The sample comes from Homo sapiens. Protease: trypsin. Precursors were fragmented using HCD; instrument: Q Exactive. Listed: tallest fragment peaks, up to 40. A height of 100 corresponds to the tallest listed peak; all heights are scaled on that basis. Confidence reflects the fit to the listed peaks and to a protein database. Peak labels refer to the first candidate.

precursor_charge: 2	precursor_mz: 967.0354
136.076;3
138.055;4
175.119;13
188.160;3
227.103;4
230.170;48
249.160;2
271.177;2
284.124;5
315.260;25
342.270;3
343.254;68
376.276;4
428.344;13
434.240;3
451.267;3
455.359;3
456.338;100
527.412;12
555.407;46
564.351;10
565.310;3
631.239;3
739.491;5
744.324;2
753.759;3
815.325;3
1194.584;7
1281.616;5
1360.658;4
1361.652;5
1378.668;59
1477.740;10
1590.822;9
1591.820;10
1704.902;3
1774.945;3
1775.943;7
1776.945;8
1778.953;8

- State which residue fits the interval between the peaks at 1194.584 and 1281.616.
  Taking the difference yields 87.032, in agreement with serine (S), residue mass 87.032.

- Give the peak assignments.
  y1 +R = 175.119, y3 +YL = 451.267, y4 +I = 564.351, y10 = 1194.584, y11 +S = 1281.616, y12 +P = 1378.668, y13 +V = 1477.740, y14 +L = 1590.822, b1 +[+229.1629]-L = 343.254, b2 +L = 456.338, b3 +V = 555.407, b5 +PS = 739.491, y2-NH3 = 271.177, y3-NH3 = 434.240, y12-H2O = 1360.658, y12-NH3 = 1361.652, a1 = 315.260, a2 = 428.344, a3 = 527.412, int(PE) = 227.103, int(PEG) = 284.124, int(PEGMSE) = 631.239, imm Y = 136.076, cleaved tag = 230.170, y14 iso1 = 1591.820

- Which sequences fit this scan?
  1. [+229.1629]-LLVPSPEGMSEIYLR [99%]

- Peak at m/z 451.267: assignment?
  At m/z 451.267 the ion is y3, which denotes the last 3 residues (YLR), charge 1+.

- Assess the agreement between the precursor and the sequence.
  Since the calculated m/z is 967.0369, the error works out to -1.6 ppm.

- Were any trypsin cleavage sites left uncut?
  There are none.